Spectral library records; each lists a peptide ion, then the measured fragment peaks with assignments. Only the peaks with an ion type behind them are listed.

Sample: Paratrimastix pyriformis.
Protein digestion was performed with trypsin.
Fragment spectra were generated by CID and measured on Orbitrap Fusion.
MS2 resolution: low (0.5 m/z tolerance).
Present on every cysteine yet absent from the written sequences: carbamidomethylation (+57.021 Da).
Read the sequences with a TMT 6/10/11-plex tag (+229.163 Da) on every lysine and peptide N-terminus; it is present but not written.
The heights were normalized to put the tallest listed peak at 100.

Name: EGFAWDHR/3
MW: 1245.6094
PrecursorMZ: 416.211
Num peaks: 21
120.15 6 imm F
156.67 12 y2++
159.14 35 imm W
175.22 11 y1
294.19 7 y2-H2O
307.24 49 y4++
312.27 80 y2
342.79 29 y5++
359.18 7 b1
410.30 40 precursor-H2O+++
427.34 44 y3
535.38 5 a3
537.00 11 b7++
563.36 81 b3
564.44 7 b3 isotope
613.30 56 y4
614.28 7 y4 isotope
634.30 100 b4
635.48 14 b4 isotope
684.35 9 y5
935.56 8 b6
Conf.: near certain, 99%

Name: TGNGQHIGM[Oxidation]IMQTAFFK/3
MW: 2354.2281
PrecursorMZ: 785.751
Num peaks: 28
376.34 29 y1
412.79 39 b6++
469.31 21 b7++
497.95 24 b8++
523.36 54 y2
524.50 22 y2 isotope
571.48 87 b9++
628.07 100 b10++
670.40 99 y3
671.43 30 y3 isotope
687.33 31 b5
693.60 71 b11++
710.14 14 y10++
741.38 66 y4
742.48 23 y4 isotope
757.52 90 b12++
766.50 28 y11++
799.06 55 b13-H2O++
808.12 34 b13++
834.81 78 y12++
842.49 54 y5
917.23 61 b15++
937.59 14 b7
970.47 37 y6
971.38 18 y6 isotope
990.89 51 b16++
1101.58 48 y7
1102.59 28 y7 isotope
Conf.: near certain, 99%

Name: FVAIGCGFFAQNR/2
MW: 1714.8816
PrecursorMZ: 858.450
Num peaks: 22
349.21 9 a1
377.29 45 b1
448.30 13 a2
476.26 51 b2
547.33 65 b3
548.22 12 b3 isotope
635.34 16 y5
660.41 53 b4
717.35 11 b5
839.35 13 y7
849.61 51 precursor-H2O++
999.58 22 y8
1039.52 11 y9-NH3
1056.59 100 y9
1081.59 25 b8
1169.71 37 y10
1228.77 14 b9
1240.66 80 y11
1299.82 21 b10
1339.87 37 y12
1427.95 10 b11
1541.92 11 b12
Conf.: near certain, 99%